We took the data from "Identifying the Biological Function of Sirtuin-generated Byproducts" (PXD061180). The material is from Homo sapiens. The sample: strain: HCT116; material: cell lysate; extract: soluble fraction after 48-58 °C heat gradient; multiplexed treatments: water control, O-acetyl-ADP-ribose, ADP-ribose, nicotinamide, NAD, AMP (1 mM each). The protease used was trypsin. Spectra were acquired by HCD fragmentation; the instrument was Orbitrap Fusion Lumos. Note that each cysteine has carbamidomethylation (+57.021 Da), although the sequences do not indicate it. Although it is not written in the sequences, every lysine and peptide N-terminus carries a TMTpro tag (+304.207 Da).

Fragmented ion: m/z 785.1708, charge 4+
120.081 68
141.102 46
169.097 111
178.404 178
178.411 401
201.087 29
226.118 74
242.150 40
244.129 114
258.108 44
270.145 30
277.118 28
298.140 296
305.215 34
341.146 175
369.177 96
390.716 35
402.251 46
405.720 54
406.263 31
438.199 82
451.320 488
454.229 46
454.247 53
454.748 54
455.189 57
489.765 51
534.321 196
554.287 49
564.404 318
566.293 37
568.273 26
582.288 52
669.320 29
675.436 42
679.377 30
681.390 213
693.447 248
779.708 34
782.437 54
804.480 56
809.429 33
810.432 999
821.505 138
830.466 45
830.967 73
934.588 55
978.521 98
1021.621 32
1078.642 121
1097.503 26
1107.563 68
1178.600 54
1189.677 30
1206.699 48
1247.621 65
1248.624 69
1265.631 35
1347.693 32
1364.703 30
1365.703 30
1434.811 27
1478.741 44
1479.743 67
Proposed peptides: {"TGAFEPAEASVNPQDLQGSLQELK": 0.99}
Modifications: only the fixed ones
Chemical formula: C125[13C]14H223N31[15N]4O46
Calculated mass: 3136.6538 Da
Bond coverage: 19 of 23
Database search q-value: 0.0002
Source protein: Notchless protein homolog 1 (NLE1, Q9NVX2)
Position in protein: 303-326
Taxon: Homo sapiens
Measured neutral mass: 3136.654 Da
Order not fixed by the main ion series: G2-A3, P6-A7, P13-Q14, D15-L16
Marked peaks:
y1 +K 451.320
y2 +L 564.404
y3 +E 693.447
y4 +Q 821.505
y5 +L 934.588
y6 +S 1021.621
y7 +G 1078.642
y8 +Q 1206.699
y10 +DL 1434.811
y12^2+ +PQ 830.466
b1 +T 406.263
b3 +GA 534.321
b4 +F 681.390
b5 +E 810.432
b7 +PA 978.521
b8 +E 1107.563
b9 +A 1178.600
b10 +S 1265.631
b11 +V 1364.703
b12 +N 1478.741
y3-18 675.436
y4-17 804.480
y4-18^2+ 402.251
y8-17 1189.677
b10-18 1247.621
a5 782.437
int. PA-28 141.102
int. PA 169.097
int. AE 201.087
int. PQ 226.118
int. LQ 242.150
int. QE 258.108
int. FE 277.118
int. EPA 298.140
int. PQD 341.146
int. PAEA 369.177
int. PQDL 454.229
int. NPQD 455.189
int. PQDLQ 582.288
F immonium 120.081
cleaved tag 305.215
y12^2+ isotope 830.967
b10-18 isotope 1248.624
b11 isotope 1365.703
b12 isotope 1479.743